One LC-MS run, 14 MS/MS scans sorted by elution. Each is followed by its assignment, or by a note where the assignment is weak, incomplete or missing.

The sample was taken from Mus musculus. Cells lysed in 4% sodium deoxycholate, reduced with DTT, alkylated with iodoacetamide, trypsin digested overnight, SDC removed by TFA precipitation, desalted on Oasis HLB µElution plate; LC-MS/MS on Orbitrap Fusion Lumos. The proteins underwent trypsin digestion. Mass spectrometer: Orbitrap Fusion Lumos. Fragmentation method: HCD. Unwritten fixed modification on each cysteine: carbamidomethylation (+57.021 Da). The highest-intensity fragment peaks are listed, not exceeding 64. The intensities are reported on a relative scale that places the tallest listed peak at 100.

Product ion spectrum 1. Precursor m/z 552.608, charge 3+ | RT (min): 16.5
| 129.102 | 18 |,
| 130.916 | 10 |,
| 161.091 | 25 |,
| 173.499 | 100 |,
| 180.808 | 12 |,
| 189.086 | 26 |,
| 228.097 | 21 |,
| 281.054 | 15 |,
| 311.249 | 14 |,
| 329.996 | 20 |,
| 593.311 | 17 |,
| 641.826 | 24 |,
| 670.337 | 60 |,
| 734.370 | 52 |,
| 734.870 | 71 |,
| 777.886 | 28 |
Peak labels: 593.311 y10++ | 641.826 y11++ +P | 670.337 y12++ +G | 734.370 y14++ +GA | 777.886 y15++ +S | 189.086 b2 +TS | 129.102 y1-H2O | 228.097 b3-H2O | 161.091 a2 | 734.870 y14++ 13C
Possible peptides:
1. TSGAGPNQQRPGETQK [strong]
Source protein: E3 ubiquitin-protein ligase RNF25 (Rnf25, Q9QZR0)
Protein positions: 316-331

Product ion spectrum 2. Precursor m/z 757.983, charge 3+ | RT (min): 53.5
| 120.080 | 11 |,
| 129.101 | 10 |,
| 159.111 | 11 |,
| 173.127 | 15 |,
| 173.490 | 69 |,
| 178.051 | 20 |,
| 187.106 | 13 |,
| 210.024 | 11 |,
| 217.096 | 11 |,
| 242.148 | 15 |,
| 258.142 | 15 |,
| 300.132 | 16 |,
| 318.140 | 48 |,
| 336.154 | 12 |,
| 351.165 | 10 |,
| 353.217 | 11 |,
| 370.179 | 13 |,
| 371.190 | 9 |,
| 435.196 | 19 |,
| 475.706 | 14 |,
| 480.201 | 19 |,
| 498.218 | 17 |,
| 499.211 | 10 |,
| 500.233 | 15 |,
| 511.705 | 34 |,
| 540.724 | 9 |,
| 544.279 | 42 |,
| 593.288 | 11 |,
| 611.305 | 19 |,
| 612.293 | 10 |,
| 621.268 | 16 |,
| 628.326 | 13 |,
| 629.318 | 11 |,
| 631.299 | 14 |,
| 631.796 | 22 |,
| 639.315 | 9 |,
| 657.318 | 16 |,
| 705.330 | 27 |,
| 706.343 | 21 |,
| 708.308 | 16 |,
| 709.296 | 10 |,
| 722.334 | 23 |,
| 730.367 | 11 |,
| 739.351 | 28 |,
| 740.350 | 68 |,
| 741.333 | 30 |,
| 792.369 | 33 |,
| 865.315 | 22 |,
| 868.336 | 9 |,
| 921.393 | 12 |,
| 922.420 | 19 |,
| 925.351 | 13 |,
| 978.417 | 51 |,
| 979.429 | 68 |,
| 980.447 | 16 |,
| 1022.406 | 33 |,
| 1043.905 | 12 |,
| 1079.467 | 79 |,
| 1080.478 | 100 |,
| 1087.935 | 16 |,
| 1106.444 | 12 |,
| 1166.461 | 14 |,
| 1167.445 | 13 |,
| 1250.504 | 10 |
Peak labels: 435.196 y3 +CQK | 621.268 y4 +W | 708.308 y5 +S | 868.336 y6 +C | 925.351 y7 +G | 1022.406 y8 +P | 511.705 y8++ | 1166.461 y10 +SG | 187.106 b2 +VS | 865.315 b7 | 978.417 b8 +I | 1106.444 b9 +Q | 1250.504 b11 +SG | 129.101 y1-H2O | 258.142 y2-NH3 | 159.111 a2
Possible peptides:
1. VSSCRDCIQSGPGCSWCQK [very strong]
Source protein: Integrin beta-2 (Itgb2, P11835)
Protein positions: 31-49

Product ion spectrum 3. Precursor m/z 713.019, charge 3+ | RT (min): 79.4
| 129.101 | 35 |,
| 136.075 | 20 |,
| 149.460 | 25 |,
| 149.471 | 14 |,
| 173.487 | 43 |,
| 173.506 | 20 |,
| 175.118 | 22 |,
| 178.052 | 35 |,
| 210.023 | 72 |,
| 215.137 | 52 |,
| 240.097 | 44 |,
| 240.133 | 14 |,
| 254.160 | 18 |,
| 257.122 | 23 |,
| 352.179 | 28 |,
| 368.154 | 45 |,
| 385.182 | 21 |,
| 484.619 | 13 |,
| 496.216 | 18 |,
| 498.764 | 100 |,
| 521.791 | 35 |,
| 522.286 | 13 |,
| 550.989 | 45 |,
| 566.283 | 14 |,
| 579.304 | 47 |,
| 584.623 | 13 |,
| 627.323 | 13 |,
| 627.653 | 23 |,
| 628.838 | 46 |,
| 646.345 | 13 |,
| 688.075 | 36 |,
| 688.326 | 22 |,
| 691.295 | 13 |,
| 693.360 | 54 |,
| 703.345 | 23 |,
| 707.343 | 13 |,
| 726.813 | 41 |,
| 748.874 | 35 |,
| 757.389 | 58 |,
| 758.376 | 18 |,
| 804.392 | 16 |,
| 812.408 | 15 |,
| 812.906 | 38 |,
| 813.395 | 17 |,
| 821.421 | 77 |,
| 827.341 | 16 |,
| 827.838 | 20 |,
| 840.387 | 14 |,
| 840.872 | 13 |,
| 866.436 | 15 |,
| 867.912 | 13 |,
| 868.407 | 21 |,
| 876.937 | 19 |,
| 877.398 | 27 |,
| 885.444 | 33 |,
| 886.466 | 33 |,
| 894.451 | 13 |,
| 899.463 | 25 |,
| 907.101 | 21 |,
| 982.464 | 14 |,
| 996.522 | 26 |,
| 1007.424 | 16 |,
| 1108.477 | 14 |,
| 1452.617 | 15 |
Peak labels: 175.118 y1 +R | 886.466 y8 | 521.791 y9++ +R | 579.304 y10++ +D | 628.838 y11++ +V | 693.360 y12++ +E | 757.389 y13++ +Q | 821.421 y14++ +Q | 885.444 y15++ +Q | 240.097 b2 +[Gln->pyro-Glu]-QQ | 368.154 b3 +Q | 496.216 b4 +Q | 254.160 y2-H2O | 748.874 y13-NH3++ | 812.408 y14-H2O++ | 812.906 y14-NH3++ | 876.937 y15-NH3++ | 707.343 parent-NH3+++ | 385.182 int. QQQ | 136.075 Imm-Y
Possible peptides:
1. [Gln->pyro-Glu]-QQQQQQEVDRPGPLSYPR [very strong]
Source protein: Ataxin-3 (Atxn3, Q9CVD2)
Protein positions: 292-309

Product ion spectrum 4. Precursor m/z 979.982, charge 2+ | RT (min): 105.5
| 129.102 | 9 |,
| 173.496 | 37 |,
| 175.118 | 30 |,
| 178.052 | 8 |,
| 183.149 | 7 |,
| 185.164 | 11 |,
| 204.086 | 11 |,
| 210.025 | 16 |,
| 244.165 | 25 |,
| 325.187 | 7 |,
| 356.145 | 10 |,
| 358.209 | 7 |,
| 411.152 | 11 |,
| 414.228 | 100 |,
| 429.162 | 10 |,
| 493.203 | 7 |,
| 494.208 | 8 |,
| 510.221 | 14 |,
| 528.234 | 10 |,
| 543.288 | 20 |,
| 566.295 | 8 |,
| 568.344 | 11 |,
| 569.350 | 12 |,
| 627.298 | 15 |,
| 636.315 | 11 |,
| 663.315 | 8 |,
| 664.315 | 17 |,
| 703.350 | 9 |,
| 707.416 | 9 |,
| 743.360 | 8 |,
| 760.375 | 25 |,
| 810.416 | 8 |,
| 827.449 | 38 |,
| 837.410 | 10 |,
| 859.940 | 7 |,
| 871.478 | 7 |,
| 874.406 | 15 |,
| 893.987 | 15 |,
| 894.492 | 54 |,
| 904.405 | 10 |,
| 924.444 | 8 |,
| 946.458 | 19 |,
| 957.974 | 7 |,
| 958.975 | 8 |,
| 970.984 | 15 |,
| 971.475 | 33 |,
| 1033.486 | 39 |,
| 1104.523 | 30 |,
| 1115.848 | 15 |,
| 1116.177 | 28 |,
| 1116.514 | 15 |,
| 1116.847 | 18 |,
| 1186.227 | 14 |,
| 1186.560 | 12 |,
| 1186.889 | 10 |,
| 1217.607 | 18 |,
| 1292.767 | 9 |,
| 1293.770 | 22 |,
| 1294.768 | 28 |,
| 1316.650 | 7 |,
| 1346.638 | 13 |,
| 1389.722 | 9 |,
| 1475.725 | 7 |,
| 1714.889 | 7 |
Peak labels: 175.118 y1 +R | 543.288 y5 | 827.449 y7 +QR | 859.940 y15++ | 429.162 b4 | 528.234 b5 +V | 627.298 b6 +V | 904.405 b8 +NY | 810.416 y7-NH3 | 411.152 b4-H2O | 510.221 b5-H2O | 970.984 parent-H2O++ | 971.475 parent-NH3++
Possible peptides:
1. [Gln->pyro-Glu]-QETSVVNYIDQRPAAER [very strong]
Source protein: Proton-activated chloride channel (Pacc1, Q9D771)
Protein positions: 260-276
Probable co-eluting peptide: LVGSQEELASWGHEYVR (2+, m/z 980.48): 566.295 y4 | 703.350 y5 | 743.360 b7 | 760.375 y6 | 946.458 y7 | 1033.486 y8 | 1104.523 y9 | 1217.607 y10

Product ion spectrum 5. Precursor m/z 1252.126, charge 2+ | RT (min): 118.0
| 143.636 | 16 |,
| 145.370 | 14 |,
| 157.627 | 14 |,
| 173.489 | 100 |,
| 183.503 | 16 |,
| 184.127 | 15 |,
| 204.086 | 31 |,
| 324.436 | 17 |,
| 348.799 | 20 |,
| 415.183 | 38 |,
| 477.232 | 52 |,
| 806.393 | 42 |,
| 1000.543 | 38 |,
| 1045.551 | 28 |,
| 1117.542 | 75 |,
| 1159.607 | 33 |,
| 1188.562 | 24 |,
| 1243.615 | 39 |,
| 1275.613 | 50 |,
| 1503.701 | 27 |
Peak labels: 477.232 y5 | 806.393 y8 +SIE | 1117.542 y11 +PDV | 1275.613 y13 +SA | 415.183 b4 | 1000.543 b10 | 1243.615 parent-NH3++
Possible peptides:
1. ADLDISGTKVEVSAPDVSIEGSEGK [strong]
Source protein: AHNAK nucleoprotein (Ahnak, E9Q616)
Protein positions: 775-799

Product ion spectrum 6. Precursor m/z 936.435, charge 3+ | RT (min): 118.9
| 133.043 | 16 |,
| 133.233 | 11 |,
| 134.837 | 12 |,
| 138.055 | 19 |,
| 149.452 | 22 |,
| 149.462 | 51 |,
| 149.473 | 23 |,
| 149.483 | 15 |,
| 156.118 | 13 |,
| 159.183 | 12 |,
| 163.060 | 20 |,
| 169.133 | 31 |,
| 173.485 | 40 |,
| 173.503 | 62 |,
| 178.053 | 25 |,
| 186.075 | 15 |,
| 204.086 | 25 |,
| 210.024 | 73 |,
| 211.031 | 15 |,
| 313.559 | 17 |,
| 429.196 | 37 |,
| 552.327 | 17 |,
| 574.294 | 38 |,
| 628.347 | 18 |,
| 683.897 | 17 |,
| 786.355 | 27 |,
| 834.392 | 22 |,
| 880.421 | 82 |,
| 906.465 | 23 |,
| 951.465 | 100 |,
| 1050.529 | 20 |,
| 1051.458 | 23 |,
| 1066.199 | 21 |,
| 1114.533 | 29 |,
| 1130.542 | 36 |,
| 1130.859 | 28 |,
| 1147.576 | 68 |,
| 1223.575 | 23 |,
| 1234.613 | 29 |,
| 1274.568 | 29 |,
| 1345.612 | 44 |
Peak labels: 880.421 y8 | 951.465 y9 +A | 1050.529 y10 +V | 1147.576 y11 +P | 574.294 y11++ | 1234.613 y12 +S | 834.392 y16++ | 1051.458 y20++ | 1130.542 y11-NH3 | 1223.575 b12-H2O
Possible peptides:
1. LGSTFSLDTSMTMNSSPVAGPESEHPK [strong]
Source protein: E3 ubiquitin-protein ligase CBL (Cbl, P22682)
Protein positions: 635-661

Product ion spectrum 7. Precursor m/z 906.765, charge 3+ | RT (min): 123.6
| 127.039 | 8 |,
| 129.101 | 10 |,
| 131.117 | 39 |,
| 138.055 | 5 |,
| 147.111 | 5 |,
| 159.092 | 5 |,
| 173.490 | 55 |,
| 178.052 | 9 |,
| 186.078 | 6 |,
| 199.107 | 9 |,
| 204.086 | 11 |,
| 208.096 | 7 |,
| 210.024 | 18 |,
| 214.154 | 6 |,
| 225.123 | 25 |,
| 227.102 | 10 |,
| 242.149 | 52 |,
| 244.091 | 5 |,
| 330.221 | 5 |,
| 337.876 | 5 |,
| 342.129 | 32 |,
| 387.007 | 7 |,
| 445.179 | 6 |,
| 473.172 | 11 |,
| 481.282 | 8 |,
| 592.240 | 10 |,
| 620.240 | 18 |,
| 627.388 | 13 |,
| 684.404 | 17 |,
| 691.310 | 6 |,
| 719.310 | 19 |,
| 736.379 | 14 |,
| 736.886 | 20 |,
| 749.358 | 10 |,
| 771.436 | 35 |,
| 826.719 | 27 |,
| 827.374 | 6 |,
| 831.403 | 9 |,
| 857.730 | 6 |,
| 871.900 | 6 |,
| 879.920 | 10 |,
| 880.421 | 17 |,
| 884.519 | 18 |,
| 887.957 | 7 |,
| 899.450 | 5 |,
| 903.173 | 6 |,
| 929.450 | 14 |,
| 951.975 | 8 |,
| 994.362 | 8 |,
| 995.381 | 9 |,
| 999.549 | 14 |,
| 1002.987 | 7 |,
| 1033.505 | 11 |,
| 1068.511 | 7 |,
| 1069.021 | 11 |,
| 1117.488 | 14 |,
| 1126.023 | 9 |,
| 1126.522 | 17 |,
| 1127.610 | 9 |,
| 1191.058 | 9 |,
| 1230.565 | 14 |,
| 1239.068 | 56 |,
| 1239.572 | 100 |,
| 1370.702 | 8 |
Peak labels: 147.111 y1 +K | 627.388 y6 | 684.404 y7 +G | 771.436 y8 +S | 884.519 y9 +I | 999.549 y10 +D | 1127.610 y11 +Q | 1370.702 y13 +NE | 879.920 y16++ +CDI | 929.450 y17++ +V | 1002.987 y18++ +F | 1068.511 y19++ +M | 1126.023 y20++ +D | 1239.068 y22++ +PE | 242.149 b2 +IQ | 129.101 y1-H2O | 1230.565 y22-NH3++ | 225.123 b2-NH3 | 214.154 a2 | 342.129 int. PED | 473.172 int. PEDM | 620.240 int. PEDMF | 719.310 int. PEDMFV | 880.421 y16++ 13C | 1069.021 y19++ 13C | 1126.522 y20++ 13C | 1239.572 y22++ 13C
Possible peptides:
1. IQPEDMFVCDINEQDISGPPASKK [very strong]
Source protein: Methylthioribulose-1-phosphate dehydratase (Apip, Q9WVQ5)
Protein positions: 67-90

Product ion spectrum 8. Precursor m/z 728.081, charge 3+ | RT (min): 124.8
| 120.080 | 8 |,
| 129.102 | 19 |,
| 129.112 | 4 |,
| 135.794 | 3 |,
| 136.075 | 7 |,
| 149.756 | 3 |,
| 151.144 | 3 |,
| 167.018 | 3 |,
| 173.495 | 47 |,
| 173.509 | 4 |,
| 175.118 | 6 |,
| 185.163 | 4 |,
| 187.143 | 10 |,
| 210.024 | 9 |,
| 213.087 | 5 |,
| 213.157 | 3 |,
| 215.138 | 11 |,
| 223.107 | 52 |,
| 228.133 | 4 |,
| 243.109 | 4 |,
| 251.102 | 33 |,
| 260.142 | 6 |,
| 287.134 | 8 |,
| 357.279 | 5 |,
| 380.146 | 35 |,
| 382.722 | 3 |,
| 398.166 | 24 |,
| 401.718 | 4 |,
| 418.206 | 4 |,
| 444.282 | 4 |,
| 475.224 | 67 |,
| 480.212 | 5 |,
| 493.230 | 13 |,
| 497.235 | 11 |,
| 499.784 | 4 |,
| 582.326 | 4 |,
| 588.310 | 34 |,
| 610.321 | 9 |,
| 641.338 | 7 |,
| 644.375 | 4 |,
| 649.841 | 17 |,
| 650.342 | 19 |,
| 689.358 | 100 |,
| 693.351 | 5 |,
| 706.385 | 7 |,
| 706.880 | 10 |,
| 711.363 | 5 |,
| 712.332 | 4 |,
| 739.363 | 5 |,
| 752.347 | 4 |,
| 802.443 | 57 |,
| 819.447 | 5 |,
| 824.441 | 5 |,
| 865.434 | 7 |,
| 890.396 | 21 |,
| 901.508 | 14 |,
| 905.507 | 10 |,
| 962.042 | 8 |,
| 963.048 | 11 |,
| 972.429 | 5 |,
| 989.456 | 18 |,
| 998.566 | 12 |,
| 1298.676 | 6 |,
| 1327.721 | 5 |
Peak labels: 175.118 y1 +R | 644.375 y5 | 901.508 y7 +EK | 998.566 y8 +P | 499.784 y8++ | 1327.721 y11 +ITD | 905.507 y16++ | 962.042 y17++ +L | 260.142 b2 +MK | 129.112 Imm-R
Possible peptides:
1. MKLGVQVVITDPEKLDQIR [strong]
Source protein: T-complex protein 1 subunit alpha (Tcp1, P11983)
Protein positions: 246-264

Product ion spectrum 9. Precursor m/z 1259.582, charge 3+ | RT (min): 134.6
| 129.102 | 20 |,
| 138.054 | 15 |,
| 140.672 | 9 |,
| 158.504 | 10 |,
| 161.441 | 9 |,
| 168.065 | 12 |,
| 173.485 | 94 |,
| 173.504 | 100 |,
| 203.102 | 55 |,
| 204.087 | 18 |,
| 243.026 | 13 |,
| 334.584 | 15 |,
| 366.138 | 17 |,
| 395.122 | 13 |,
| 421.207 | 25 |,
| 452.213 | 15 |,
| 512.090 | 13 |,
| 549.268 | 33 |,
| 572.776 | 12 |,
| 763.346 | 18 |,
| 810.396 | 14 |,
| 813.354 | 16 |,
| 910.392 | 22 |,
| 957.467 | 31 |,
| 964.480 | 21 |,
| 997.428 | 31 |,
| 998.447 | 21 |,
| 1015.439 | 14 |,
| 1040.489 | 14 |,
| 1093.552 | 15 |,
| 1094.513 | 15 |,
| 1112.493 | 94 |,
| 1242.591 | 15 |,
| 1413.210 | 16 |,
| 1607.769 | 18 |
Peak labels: 203.102 y2 +SP | 1015.439 y9 | 1112.493 y10 +P | 810.396 b10 | 957.467 b11 +F | 1242.591 b14 +GEV | 997.428 y9-H2O | 129.102 a2 | 421.207 int. EPPP | 452.213 int. PPEQ
Possible peptides:
1. VGGAKPAGGDFGEVLNSTANATSTMTTEPPPEQMTESP [weak]

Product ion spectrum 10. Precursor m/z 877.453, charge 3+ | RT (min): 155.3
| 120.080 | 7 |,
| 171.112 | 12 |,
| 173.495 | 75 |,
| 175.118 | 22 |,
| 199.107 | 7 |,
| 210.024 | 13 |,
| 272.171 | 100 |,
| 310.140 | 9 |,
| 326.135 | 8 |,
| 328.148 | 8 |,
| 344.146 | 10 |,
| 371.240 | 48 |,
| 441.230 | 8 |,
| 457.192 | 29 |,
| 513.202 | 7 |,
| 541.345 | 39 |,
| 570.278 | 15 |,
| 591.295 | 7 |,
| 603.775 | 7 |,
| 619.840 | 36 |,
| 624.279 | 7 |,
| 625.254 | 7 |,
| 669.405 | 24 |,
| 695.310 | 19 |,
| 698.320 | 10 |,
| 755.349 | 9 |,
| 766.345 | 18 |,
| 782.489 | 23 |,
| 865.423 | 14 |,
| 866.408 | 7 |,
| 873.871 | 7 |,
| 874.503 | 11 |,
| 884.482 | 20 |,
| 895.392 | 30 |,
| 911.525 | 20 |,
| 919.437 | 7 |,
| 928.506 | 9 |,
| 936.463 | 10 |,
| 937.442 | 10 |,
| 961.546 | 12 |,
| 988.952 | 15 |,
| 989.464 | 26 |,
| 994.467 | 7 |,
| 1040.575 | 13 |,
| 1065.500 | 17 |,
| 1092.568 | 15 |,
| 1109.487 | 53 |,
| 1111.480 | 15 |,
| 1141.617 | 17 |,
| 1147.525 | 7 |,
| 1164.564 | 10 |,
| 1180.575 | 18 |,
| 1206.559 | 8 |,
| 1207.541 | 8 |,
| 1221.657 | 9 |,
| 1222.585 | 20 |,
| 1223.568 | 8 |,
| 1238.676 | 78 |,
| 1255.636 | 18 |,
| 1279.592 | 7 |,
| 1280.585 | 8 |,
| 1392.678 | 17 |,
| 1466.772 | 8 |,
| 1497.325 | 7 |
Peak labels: 175.118 y1 +R | 272.171 y2 +P | 371.240 y3 +V | 541.345 y5 +GL | 669.405 y6 +Q | 782.489 y7 +L | 911.525 y8 +E | 1040.575 y9 +E | 1141.617 y10 +T | 1238.676 y11 +P | 619.840 y11++ | 1466.772 y13 +DL | 171.112 b2 +AV | 865.423 b9 | 936.463 b10 +A | 1065.500 b11 +E | 1164.564 b12 +V | 1279.592 b13 +D | 1392.678 b14 +L | 1221.657 y11-NH3 | 919.437 b10-NH3 | 1147.525 b12-NH3 | 199.107 int. PT | 310.140 int. PTE-H2O | 326.135 int. EVD-H2O | 328.148 int. PTE | 344.146 int. EVD | 457.192 int. PTEE | 570.278 int. PTEEL | 1280.585 b13 13C
Possible peptides:
1. AVPPNNSNAAEVDLPTEELQGLVPR [very strong]
Source protein: Coagulation factor XIII A chain (F13a1, Q8BH61)
Protein positions: 14-38

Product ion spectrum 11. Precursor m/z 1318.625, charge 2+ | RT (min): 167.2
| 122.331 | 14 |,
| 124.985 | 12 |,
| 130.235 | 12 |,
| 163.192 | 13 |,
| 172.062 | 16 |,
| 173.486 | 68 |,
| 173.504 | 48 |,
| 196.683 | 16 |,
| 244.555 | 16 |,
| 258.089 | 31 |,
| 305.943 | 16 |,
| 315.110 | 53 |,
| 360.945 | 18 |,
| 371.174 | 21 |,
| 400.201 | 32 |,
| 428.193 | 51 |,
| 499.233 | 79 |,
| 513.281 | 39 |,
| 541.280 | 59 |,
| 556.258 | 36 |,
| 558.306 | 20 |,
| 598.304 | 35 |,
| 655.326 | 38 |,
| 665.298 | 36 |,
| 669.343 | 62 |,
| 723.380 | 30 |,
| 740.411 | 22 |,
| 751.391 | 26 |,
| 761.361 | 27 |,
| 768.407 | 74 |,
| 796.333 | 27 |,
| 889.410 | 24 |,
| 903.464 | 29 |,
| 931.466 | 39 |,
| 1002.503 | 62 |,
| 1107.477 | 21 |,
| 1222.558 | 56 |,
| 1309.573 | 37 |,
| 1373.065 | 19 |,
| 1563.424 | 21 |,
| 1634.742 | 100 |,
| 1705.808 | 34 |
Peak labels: 665.298 y6 | 796.333 y7 +M | 1222.558 y11 | 1309.573 y12 +S | 1634.742 y15 +PEV | 1705.808 y16 +A | 428.193 b4 | 541.280 b5 +L | 669.343 b6 +Q | 768.407 b7 +V | 931.466 b8 +Y | 1002.503 b9 +A | 1107.477 y10-H2O | 751.391 b7-NH3 | 400.201 a4 | 740.411 a7 | 258.089 int. PC | 315.110 int. GPC | 371.174 int. PCL | 499.233 int. PCLQ | 598.304 int. PCLQV | 761.361 int. PCLQVY
Possible peptides:
1. LGPCLQVYAPEVSPESIMECATGK [strong]
Source protein: Gamma-interferon-inducible lysosomal thiol reductase (Ifi30, Q9ESY9)
Protein positions: 156-179

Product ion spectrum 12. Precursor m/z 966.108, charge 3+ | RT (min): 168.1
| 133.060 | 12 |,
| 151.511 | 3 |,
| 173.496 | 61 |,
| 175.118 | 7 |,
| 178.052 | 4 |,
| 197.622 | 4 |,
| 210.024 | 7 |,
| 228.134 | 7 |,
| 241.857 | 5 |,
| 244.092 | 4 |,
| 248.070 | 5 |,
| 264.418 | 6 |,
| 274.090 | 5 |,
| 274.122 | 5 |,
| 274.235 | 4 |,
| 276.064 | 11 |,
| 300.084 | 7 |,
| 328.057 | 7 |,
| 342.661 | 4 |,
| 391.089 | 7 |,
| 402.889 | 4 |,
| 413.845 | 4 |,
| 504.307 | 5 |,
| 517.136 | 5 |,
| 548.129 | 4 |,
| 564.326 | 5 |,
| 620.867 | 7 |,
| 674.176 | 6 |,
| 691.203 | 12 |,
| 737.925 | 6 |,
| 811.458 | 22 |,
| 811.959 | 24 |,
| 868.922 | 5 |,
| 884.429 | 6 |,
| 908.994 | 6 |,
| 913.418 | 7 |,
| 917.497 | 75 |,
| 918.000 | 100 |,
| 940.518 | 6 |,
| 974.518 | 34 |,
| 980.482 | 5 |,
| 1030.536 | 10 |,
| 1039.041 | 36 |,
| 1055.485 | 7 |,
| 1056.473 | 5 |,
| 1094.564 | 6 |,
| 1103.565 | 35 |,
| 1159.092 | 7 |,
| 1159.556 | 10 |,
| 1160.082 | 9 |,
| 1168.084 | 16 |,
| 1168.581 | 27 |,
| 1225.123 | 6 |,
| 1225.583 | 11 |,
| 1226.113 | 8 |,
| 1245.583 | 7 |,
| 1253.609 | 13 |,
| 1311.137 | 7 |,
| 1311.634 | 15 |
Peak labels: 175.118 y1 +R | 564.326 y10++ | 620.867 y11++ +L | 737.925 y13++ +SF | 811.458 y14++ +F | 917.497 y16++ +PD | 974.518 y17++ +N | 1039.041 y18++ +E | 1103.565 y19++ +E | 1168.084 y20++ +E | 1225.123 y21++ +N | 1253.609 y22++ +G | 1311.137 y23++ +D | 276.064 b2 +DC | 391.089 b3 +D | 691.203 b6 +GNE | 940.518 y8-NH3 | 908.994 y16-NH3++ | 1030.536 y18-NH3++ | 1094.564 y19-H2O++ | 1159.092 y20-H2O++ | 1159.556 y20-NH3++ | 674.176 b6-NH3 | 248.070 a2 | 228.134 int. AVG | 244.092 int. NE | 811.959 y14++ 13C | 918.000 y16++ 13C | 1168.581 y20++ 13C | 1311.634 y23++ 13C
Possible peptides:
1. DCDGNEEENPDFSFLAVGDRLEVLR [very strong]
Source protein: Protein THEMIS2 (Themis2, Q91YX0)
Protein positions: 353-377

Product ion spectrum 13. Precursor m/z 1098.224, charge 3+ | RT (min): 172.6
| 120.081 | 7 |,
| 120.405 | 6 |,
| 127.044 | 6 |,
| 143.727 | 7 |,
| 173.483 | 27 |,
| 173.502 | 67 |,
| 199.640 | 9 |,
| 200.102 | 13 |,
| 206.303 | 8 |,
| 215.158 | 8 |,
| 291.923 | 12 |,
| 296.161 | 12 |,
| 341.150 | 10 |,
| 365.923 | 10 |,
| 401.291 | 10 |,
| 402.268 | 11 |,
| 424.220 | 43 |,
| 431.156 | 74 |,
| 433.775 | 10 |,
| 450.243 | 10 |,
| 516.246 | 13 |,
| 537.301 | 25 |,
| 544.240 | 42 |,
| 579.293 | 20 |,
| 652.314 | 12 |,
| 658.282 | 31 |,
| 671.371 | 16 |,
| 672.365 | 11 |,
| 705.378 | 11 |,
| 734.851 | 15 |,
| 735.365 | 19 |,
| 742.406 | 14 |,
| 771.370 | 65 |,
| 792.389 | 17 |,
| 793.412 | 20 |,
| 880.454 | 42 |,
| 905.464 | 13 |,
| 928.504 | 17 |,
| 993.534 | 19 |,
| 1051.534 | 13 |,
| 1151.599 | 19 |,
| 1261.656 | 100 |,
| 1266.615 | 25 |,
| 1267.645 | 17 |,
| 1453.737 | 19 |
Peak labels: 402.268 y4 | 671.371 y7 +GPD | 742.406 y8 +A | 928.504 y10 +SV | 1453.737 y15 | 1261.656 y26++ | 431.156 b4 | 544.240 b5 +L | 658.282 b6 +N | 771.370 b7 +I | 516.246 a5 | 120.081 Imm-F
Possible peptides:
1. [Gln->pyro-Glu]-QGFDLNIPGGEIDTSLKAPDVDVSVAGPDAALK [strong]
Source protein: AHNAK nucleoprotein (Ahnak, E9Q616)
Protein positions: 4820-4852

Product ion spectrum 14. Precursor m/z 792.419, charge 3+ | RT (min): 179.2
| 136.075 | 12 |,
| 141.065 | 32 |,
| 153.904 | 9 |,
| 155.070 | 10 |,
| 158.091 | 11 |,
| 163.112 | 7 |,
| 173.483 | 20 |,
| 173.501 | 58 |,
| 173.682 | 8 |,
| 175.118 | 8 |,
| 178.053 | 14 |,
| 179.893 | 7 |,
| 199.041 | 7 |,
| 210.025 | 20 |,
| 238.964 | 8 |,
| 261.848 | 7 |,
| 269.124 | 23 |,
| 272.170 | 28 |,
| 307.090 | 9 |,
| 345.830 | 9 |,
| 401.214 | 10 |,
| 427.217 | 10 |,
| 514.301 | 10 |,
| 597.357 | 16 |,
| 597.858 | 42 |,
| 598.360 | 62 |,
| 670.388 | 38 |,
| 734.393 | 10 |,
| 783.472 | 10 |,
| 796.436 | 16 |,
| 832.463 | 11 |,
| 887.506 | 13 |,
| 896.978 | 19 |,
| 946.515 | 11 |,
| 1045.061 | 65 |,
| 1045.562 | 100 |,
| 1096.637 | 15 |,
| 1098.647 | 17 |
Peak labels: 175.118 y1 +R | 272.170 y2 +P | 401.214 y3 +E | 514.301 y4 +L | 670.388 y6 +GV | 783.472 y7 +L | 1096.637 y10 +IEA | 796.436 y15++ | 1045.061 y20++ | 158.091 y1-NH3 | 141.065 b2-H2O | 269.124 b3-H2O | 427.217 int. PTVE | 1045.562 y20++ 13C
Possible peptides:
1. GTQPTVEAGVAHMIEALGVLEPR [strong]
Source protein: DENN domain-containing protein 4B (Dennd4b, Q3U1Y4)
Protein positions: 967-989